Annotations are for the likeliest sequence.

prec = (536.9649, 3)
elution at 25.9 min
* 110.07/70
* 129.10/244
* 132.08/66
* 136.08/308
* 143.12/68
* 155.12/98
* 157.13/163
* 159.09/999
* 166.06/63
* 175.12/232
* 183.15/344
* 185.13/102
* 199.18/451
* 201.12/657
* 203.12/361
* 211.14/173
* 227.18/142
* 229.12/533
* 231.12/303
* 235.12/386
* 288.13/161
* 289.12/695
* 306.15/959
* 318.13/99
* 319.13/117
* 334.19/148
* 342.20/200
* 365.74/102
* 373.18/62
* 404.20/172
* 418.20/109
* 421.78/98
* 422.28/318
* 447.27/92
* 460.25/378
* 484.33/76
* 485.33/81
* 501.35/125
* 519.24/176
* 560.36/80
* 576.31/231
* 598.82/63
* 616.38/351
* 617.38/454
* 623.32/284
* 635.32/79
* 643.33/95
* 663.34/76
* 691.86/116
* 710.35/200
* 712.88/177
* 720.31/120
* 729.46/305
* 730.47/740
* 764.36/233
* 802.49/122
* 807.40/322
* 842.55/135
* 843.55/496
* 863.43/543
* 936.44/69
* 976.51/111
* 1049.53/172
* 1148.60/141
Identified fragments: 175.12 y1, 460.25 y4, 623.32 y5, 710.35 y6, 807.40 y7, 404.20 y7^2, 936.44 y8, 1049.53 y9, 1148.60 y10, 643.33 y11^2, 691.86 y12^2, 227.18 b2, 560.36 b5, 802.49 b7, 199.18 a2, 334.19 internal-PHV, 447.27 internal-IPHV, 576.31 internal-PHVIE, 110.07 immonium H, 136.08 immonium Y
Plausible peptides:
#1 IIPHVIEPSYGIDR 0.99
Modifications: none; Calculated monoisotopic mass: 1607.8671 Da; Precursor error: +3.6 ppm; Matched intensity: 24%; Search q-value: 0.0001; Observed mass: 1607.873 Da; Residues whose order the peaks leave open: G11-D13
Looks chimeric with: DIIIDVVKR (2+), giving 229.12 b2, 342.20 b3, 501.35 y4, 616.38 y5, 729.46 y6, 842.55 y7

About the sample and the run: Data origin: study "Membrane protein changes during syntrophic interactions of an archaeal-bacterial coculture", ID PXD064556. The study's record names Nitratidesulfovibrio vulgaris str. Hildenborough and Methanococcus maripaludis S2. Conditions of this sample: treatment: monoculture; material: whole cells; medium: CCMA medium, anaerobic, 37 °C; time: stationary phase. Proteins were proteolysed with trypsin. MS instrument: Orbitrap Exploris 480 | fragmentation: HCD.